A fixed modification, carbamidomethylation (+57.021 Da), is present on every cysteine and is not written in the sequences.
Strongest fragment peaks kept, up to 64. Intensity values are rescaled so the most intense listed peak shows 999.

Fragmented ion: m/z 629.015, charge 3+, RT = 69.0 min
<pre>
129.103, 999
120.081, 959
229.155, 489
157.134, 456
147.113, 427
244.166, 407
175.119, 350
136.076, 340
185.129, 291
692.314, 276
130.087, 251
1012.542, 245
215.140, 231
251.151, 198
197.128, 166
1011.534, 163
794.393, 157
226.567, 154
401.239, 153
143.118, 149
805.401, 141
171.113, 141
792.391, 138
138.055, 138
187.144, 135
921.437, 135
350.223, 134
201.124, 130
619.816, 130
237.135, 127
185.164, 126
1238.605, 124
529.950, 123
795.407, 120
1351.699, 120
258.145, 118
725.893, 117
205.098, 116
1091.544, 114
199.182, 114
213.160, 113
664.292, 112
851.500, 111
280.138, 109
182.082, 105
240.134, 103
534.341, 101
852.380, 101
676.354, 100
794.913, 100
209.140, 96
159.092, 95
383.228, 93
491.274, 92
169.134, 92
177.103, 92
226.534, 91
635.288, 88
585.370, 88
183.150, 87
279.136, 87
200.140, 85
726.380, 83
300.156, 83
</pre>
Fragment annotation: Imm-F at 120.081; y1-H2O at 129.103; y1-NH3 at 130.087; y1 at 147.113; a2 at 157.134; b2 at 185.129; y2-H2O at 258.145; internal GLE at 300.156; internal LHV at 350.223; y13^3+ at 529.950; b5 at 534.341; y10^2+ at 619.816; y5 at 664.292; y11^2+ at 676.354; y12^2+ at 725.893; y6 at 792.391; b8 at 851.500; y7 at 921.437; y9 at 1091.544; y10 at 1238.605; y11 at 1351.699
Shortlist:
1) AILHVLFGLEKEQMEK	very strong
Modifications: none
Theoretical neutral mass: 1884.0179 Da
Intensity explained: 44%
Bond coverage: 11 of 15
Protein match: tRNA(Met) cytidine acetate ligase (tmcAL, H9UEY4)
Protein's organism: Fervidobacterium pennivorans
Precursor neutral mass: 1884.023 Da

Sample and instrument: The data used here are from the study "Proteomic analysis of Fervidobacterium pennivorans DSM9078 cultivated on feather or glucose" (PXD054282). Sample species: Fervidobacterium pennivorans DSM 9078. Experimental condition: strain: DSM 9078; genome: CP003260. The digestion used trypsin. Instrument: Orbitrap Exploris 480.